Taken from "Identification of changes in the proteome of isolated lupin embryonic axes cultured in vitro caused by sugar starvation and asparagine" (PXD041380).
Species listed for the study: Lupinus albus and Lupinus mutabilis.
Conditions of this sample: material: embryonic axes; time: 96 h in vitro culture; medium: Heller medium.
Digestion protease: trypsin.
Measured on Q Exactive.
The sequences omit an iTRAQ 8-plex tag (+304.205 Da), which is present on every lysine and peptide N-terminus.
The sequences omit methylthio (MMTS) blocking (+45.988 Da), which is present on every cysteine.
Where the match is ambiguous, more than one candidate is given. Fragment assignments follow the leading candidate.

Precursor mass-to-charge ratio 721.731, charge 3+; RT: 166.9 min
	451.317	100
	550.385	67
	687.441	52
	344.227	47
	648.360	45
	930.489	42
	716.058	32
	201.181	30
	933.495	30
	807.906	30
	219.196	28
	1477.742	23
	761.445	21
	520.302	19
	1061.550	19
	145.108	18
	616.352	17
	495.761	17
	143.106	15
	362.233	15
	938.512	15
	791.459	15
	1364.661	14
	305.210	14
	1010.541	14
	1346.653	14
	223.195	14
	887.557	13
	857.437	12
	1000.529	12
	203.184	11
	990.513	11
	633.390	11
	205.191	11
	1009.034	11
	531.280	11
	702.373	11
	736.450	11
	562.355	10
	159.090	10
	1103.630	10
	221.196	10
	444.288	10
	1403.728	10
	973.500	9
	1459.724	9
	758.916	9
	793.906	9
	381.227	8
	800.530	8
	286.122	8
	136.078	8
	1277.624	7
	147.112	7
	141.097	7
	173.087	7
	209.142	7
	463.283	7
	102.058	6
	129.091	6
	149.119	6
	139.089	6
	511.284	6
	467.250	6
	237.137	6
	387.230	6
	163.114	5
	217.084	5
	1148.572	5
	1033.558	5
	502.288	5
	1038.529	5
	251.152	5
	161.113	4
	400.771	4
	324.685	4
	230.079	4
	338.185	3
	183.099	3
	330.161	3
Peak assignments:
- 451.317: y1
- 550.385: y2
- 687.441: y3
- 344.227: y3++
- 800.530: y4
- 400.771: y4++
- 887.557: y5
- 444.288: y5++
- 362.233: b1
- 520.302: b3
- 502.288: b3-H2O
- 930.489: b7-H2O
- 716.058: precursor-NH3+++
- 305.210: intact tag
Candidates, best first: {"GSAELGEGAAESLHVK": 0.85, "other": 0.15}
Modifications: only the fixed ones
Calculated monoisotopic mass: 2162.1793 Da
Intensity explained: 37%
Bonds covered: 7 of 15
From protein: Fructose-bisphosphate aldolase (Lalb_Chr04g0252501, A0A6A5M796)